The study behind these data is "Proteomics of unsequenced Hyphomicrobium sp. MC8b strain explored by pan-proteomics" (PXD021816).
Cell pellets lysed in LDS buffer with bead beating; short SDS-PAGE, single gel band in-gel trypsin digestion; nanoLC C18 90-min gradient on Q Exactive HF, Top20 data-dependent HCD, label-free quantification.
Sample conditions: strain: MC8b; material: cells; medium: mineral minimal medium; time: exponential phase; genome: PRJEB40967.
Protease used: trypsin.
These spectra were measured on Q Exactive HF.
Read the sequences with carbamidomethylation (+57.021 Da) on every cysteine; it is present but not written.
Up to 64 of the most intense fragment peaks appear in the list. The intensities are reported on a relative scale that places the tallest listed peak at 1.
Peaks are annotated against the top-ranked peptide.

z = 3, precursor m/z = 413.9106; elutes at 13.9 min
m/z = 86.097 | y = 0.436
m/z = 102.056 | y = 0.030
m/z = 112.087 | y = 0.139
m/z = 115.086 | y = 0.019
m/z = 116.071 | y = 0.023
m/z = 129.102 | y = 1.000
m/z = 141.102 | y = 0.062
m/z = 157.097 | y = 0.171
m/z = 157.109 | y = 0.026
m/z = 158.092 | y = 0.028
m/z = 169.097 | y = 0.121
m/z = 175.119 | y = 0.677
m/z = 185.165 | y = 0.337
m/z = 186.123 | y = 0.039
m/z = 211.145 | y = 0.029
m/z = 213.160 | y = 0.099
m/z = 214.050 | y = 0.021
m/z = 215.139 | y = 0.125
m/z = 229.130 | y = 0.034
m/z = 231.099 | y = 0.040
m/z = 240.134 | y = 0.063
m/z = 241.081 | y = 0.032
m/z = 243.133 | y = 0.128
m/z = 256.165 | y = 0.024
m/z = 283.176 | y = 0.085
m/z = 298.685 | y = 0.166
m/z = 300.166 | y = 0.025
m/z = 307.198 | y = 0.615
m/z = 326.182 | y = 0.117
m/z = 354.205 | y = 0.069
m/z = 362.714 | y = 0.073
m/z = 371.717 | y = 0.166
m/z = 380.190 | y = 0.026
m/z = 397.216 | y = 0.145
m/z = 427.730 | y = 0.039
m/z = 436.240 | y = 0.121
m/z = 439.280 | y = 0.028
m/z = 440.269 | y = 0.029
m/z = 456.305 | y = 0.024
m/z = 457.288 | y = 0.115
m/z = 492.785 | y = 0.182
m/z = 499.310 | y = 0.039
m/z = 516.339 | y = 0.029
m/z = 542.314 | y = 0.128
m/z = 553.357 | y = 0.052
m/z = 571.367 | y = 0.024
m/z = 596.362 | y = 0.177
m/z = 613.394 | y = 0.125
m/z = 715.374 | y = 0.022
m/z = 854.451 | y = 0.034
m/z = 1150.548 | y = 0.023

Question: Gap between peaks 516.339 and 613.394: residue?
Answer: The peaks are 97.055 apart, matching proline (P) with residue mass 97.053.

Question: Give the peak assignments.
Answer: y1 +R 175.12, y4 +GKR 516.34, y5 +P 613.39, y5++ 307.20, y6++ +E 371.72, y7++ +E 436.24, y8++ +I 492.79, y9++ +V 542.31, b2 +GV 157.10, b3 +V 256.17, y1-H2O 157.11, y1-NH3 158.09, y4-NH3 499.31, y5-NH3 596.36, y5-NH3++ 298.69, y6-H2O++ 362.71, y7-NH3 854.45, y7-NH3++ 427.73, a2 129.10, int(VI-CO) 185.17, int(GK) 186.12, int(VI) 213.16, int(IE-CO) 215.14, int(IE) 243.13, int(PGK) 283.18, int(PGKR) 439.28, imm. L/I 86.10, imm. E 102.06, imm. R-NH3 112.09

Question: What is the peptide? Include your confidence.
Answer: GVVIEEPGKRR
Confidence: 0.99